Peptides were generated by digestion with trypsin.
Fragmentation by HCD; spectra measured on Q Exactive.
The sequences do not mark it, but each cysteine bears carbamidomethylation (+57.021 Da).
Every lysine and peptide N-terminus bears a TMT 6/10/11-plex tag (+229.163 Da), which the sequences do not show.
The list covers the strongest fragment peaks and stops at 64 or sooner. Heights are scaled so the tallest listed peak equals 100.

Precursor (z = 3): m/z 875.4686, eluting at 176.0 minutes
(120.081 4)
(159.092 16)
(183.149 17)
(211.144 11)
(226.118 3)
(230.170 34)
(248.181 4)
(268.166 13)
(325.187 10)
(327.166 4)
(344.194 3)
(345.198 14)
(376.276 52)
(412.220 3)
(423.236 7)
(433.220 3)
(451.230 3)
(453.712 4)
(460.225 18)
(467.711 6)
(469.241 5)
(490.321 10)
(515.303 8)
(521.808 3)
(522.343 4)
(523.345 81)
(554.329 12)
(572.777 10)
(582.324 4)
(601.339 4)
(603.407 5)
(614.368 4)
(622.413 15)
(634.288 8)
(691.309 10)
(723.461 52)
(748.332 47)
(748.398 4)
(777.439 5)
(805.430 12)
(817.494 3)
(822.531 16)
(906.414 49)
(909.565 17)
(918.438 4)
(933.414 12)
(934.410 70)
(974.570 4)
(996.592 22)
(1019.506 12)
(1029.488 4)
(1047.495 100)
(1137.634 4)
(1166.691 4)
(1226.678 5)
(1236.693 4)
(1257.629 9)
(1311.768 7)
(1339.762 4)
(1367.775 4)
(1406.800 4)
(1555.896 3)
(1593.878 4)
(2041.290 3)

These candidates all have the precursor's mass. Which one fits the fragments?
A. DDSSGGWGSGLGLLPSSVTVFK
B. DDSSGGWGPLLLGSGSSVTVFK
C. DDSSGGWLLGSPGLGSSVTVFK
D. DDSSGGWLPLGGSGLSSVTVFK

The answer is D, DDSSGGWLPLGGSGLSSVTVFK.

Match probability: 0.99
Identified fragments:
376.276  y1
523.345  y2
622.413  y3
723.461  y4
822.531  y5
909.565  y6
996.592  y7
1166.691  y9
1367.775  y12
345.198  b1
460.225  b2
634.288  b4
691.309  b5
748.332  b6
934.410  b7
1047.495  b8
1257.629  b10
1029.488  b8-H2O
906.414  a7
1019.506  a8
183.149  internal LP-CO
211.144  internal LP
268.166  internal PLG
325.187  internal PLGG
412.220  internal PLGGS
469.241  internal PLGGSG
120.081  immonium F
159.092  immonium W
230.170  tag ion
Probable co-eluting peptide: DAVVYPILVEFTR, 2+, precursor 876.00. Ions: y3 423.236, b3 515.303, b4 614.368, b5 777.439, y8 974.570, y9 1137.634, y10 1236.693, y12 1406.800